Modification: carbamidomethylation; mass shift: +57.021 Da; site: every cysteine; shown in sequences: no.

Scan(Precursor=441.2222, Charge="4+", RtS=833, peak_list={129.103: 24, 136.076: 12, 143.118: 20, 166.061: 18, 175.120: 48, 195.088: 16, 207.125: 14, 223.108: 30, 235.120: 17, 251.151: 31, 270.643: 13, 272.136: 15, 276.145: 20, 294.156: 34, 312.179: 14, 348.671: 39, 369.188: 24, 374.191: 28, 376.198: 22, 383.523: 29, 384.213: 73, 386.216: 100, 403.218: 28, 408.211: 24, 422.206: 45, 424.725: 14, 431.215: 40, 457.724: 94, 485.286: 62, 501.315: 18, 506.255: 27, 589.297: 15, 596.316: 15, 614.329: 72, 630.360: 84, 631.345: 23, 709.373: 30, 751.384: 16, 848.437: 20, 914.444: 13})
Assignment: HGVHHQFAPHEVPNR
Estimated confidence: almost certain
Calculated mass: 1760.8608 Da
Error: -0.6 ppm
Matched intensity: 65%
Bonds covered: 11 of 14
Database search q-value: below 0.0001
Neutral mass: 1760.860 Da
Order taken from the database: H1-G2, H5-Q6, P13-N14
Peak annotations:
175.120 y1
195.088 b2
207.125 int. PH-CO
235.120 int. PH
272.136 y2-NH3
276.145 b3-H2O
294.156 b3
348.671 b6²⁺
369.188 y3-NH3
376.198 y6²⁺
383.523 b10³⁺
386.216 y3
403.218 a4
422.206 b7²⁺
424.725 y7²⁺
431.215 b4
457.724 b8²⁺
485.286 y4
506.255 b9²⁺
589.297 y10-NH3²⁺
596.316 y5-H2O
614.329 y5
751.384 y6
848.437 y7
914.444 b8

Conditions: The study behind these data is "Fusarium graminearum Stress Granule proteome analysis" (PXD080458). Sample source (organism): Fusarium graminearum. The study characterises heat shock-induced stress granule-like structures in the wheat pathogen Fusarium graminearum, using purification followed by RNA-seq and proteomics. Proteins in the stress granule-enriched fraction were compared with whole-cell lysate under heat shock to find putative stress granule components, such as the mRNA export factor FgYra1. Sample conditions: extract: stress granule-enriched fraction. Digested with trypsin. Acquired on Q Exactive.